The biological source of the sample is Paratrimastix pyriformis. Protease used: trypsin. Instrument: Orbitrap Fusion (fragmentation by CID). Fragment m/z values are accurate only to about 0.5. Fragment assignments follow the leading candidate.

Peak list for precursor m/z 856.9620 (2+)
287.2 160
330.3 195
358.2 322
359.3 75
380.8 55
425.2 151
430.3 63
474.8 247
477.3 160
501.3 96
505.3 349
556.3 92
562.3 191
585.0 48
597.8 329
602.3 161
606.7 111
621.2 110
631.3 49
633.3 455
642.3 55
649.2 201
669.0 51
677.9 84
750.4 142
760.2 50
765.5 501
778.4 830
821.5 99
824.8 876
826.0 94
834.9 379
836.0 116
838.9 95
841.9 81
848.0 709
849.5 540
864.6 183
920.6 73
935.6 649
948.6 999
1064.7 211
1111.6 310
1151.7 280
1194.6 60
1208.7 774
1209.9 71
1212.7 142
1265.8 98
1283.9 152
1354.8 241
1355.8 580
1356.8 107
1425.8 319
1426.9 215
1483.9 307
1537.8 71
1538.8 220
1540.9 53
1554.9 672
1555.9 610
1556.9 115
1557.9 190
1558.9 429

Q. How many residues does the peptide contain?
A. 15 residues.

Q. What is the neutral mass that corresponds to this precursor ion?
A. 1711.909 Da, where the mass equals 2 times (m/z − 1.00728).

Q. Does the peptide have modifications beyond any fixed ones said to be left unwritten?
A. Yes; a TMT 6/10/11-plex tag on the N-terminus.

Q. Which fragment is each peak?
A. y3 (359.3), y4 (430.3), y5 (501.3), y7 (765.5), y8 (864.6), y9 (935.6), y10 (1064.7), y11 (1151.7), y12 (1208.7), y13 (1355.8), b1 (287.2), b2 (358.2), b3 (505.3), b4 (562.3), b6 (778.4), b7 (849.5), b8 (948.6), b9 (1111.6), b10 (1212.7), b11 (1283.9), b12 (1354.8), b13 (1425.8), b14 (1538.8), b10-H2O (1194.6), b11-H2O (1265.8), a2 (330.3), a3 (477.3), a7 (821.5), a8 (920.6), p-H2O²⁺ (848.0), y12 13C (1209.9), y13 13C (1356.8)

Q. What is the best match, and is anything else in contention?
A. (tmt)-GAFGSEAVYTAAAIR (99%)

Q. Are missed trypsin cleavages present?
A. None.

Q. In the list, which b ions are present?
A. b1, b2, b3, b4, b6, b7, b8, b9, b10, b11, b12, b13 and b14.

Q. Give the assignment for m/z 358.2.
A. m/z 358.2, ion b2, the first 2 residues (GA), charge 1+.